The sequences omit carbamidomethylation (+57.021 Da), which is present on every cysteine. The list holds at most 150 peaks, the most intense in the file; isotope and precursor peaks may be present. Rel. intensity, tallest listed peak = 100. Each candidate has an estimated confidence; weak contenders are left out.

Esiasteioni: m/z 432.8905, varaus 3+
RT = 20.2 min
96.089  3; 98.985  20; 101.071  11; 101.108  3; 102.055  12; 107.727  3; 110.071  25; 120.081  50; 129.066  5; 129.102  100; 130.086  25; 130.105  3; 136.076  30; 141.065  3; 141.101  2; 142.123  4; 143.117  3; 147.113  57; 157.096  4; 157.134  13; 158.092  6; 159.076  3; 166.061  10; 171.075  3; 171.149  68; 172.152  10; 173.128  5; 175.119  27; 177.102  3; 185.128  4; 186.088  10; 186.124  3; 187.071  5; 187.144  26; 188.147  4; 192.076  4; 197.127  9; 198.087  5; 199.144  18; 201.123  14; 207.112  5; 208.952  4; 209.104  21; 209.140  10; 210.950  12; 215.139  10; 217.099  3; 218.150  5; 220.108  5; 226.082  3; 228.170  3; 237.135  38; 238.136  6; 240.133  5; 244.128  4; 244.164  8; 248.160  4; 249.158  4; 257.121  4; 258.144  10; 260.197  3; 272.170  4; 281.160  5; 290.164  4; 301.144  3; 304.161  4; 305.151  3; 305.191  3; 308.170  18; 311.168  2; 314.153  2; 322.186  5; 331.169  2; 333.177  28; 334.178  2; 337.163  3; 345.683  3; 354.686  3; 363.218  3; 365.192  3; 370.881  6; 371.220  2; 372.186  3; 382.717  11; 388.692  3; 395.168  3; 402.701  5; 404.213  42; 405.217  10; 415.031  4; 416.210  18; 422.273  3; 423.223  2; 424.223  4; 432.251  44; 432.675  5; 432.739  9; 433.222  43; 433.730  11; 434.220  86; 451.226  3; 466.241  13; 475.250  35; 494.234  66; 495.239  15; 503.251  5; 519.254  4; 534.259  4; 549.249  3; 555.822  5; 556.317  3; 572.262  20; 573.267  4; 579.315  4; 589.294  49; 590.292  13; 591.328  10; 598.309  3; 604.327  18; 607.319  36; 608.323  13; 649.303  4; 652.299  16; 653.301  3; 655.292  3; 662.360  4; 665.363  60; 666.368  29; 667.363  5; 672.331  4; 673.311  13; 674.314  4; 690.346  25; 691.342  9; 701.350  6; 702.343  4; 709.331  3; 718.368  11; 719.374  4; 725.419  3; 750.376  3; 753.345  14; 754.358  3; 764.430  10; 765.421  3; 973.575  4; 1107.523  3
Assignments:
| m/z | ion |
|---|---|
| 129.102 | y_1-H2O |
| 494.234 | b_5 |
| 147.113 | y_1 |
| 589.294 | y_6 |
| 404.213 | y_4 |
| 237.135 | b_2 |
| 607.319 | b_6 |
| 475.250 | y_5 |
| 333.177 | y_3 |
| 110.071 | immonium H |
| 130.086 | y_1-NH3 |
| 690.346 | y_7 |
| 572.262 | y_6-NH3 |
| 308.170 | b_3 |
| 495.239 | b_5+i |
| 673.311 | y_7-NH3 |
| 590.292 | y_6+i |
| 466.241 | a_5 |
| 608.323 | b_6+i |
| 102.055 | immonium E |
| 209.140 | a_2 |
| 258.144 | y_2-H2O |
| 405.217 | y_4+i |
| 238.136 | b_2+i |
| 402.701 | b_8-H2O(2+) |
| 674.314 | y_7-NH3+i |
| 304.161 | b_6(2+) |
| 290.164 | b_3-H2O |
| 257.121 | internal-NAA |
| 672.331 | y_7-H2O |
| 573.267 | y_6-NH3+i |
| 365.192 | b_4 |
| 345.683 | b_7-H2O(2+) |
| 101.108 | immonium K |
| 354.686 | b_7(2+) |
| 130.105 | y_1-H2O+i |
| 395.168 | internal-HAGE |
| 337.163 | y_7-NH3(2+) |
| 334.178 | y_3+i |
Proposed peptide: VHAGEITNAAGEK
Confidence in the match: confident
Formula: C54H89N17O20
Theoretical neutral mass: 1295.6470 Da
Error: +2.1 ppm
Bond coverage: 10 of 12
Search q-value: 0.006
Observed mass: 1295.650 Da
Residues whose order the peaks leave open: V1-H2, G11-E12

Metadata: Enzyme: trypsin.